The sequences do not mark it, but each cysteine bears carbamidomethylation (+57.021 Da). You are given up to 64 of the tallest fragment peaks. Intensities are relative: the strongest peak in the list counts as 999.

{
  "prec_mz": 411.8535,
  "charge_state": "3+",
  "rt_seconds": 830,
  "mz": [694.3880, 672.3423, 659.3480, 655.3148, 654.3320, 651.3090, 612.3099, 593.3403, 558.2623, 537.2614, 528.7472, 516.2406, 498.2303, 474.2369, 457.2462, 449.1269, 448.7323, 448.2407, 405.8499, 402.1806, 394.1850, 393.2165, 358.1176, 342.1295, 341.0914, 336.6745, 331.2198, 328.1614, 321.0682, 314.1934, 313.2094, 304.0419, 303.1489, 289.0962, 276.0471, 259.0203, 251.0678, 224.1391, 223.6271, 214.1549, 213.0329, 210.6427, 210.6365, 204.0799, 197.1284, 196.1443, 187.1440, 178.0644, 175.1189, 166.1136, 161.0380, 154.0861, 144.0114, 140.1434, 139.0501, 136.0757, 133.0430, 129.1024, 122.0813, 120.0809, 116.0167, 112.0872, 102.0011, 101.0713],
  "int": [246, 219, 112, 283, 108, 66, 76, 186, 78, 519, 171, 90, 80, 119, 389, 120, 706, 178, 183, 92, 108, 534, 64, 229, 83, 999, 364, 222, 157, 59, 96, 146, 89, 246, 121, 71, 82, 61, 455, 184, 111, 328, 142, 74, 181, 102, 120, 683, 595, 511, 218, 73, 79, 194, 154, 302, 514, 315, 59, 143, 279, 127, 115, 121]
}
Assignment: CCQLPEDRR (confident)
Modifications: only the fixed ones
Elemental formula: C47H80N18O17S2
Precursor mass error: -0.3 ppm
Intensity explained: 60%
Species: Gallus gallus
Residues whose order the peaks leave open: P5-E6
Labelled peaks: 101.0713 [immonium Q]; 112.0872 [immonium R-NH3]; 133.0430 [a1]; 166.1136 [y2^2+]; 175.1189 [y1]; 223.6271 [y3^2+]; 289.0962 [int CQ]; 313.2094 [y2-H2O]; 314.1934 [y2-NH3]; 321.0682 [b2]; 328.1614 [y5-NH3^2+]; 331.2198 [y2]; 336.6745 [y5^2+]; 342.1295 [int PED]; 393.2165 [y6^2+]; 402.1806 [int CQL]; 405.8499 [p-H2O^3+]; 448.2407 [y7-H2O^2+]; 448.7323 [y7-NH3^2+]; 449.1269 [b3]; 457.2462 [y7^2+]; 498.2303 [int PEDR]; 528.7472 [y8-NH3^2+]; 537.2614 [y8^2+]; 558.2623 [y4-NH3]; 654.3320 [y5-H2O]; 655.3148 [y5-NH3]; 672.3423 [y5]

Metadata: Extraction in GuHCl/TCEP/CAA/Tris buffer at 80 °C, LysC and trypsin digestion, C18 stage-tip cleanup; nanoLC-MS/MS on Orbitrap (Q Exactive HF/HF-X), data-dependent top-10 HCD, positive mode. The protein sample was treated with trypsin for digestion. Precursor fragmentation: HCD.